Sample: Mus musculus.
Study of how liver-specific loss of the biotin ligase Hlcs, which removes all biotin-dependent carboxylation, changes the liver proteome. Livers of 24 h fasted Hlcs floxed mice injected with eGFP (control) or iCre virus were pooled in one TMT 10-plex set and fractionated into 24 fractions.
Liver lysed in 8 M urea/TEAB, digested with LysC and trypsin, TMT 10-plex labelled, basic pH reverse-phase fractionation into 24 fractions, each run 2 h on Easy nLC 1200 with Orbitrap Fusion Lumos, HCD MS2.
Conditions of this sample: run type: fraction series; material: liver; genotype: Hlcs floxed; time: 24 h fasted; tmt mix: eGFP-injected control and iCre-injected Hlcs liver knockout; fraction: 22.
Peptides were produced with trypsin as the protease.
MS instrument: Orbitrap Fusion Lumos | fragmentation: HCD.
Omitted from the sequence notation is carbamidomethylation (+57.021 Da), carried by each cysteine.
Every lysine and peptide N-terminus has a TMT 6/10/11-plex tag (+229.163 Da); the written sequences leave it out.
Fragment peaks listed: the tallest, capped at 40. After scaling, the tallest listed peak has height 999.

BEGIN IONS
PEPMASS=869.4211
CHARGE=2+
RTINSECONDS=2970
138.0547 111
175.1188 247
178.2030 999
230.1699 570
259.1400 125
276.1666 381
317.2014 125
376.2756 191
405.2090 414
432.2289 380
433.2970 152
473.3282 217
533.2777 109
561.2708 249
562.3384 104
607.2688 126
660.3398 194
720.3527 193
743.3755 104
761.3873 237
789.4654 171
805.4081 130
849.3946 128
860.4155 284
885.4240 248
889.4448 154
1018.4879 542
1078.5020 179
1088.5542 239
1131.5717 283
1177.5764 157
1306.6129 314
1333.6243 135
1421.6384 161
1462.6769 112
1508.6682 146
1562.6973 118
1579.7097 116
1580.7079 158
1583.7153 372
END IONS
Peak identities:
| m/z | ion |
|---|---|
| 175.1188 | y1 |
| 230.1699 | cleaved tag |
| 259.1400 | y2-NH3 |
| 276.1666 | y2 |
| 317.2014 | b1 |
| 405.2090 | y3 |
| 432.2289 | b2 |
| 533.2777 | a3 |
| 561.2708 | b3 |
| 607.2688 | y5 |
| 660.3398 | b4 |
| 720.3527 | y6 |
| 743.3755 | b5-H2O |
| 761.3873 | b5 |
| 849.3946 | y7 |
| 860.4155 | precursor-H2O²⁺ |
| 889.4448 | b6 |
| 1018.4879 | b7 |
| 1078.5020 | y9 |
| 1131.5717 | b8 |
| 1177.5764 | y10 |
| 1306.6129 | y11 |
| 1333.6243 | b10 |
| 1421.6384 | y12 |
| 1462.6769 | b11 |
Shortlist:
1. SDEVTQEISDETR (confidence 99%)
Mods: only the fixed ones
Elemental formula: C67[13C]4H117N18[15N]O31
Precursor mass error: +0.5 ppm
Explained intensity: 63%
Bonds covered: 11 of 12
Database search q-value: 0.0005
Protein's organism: Mus musculus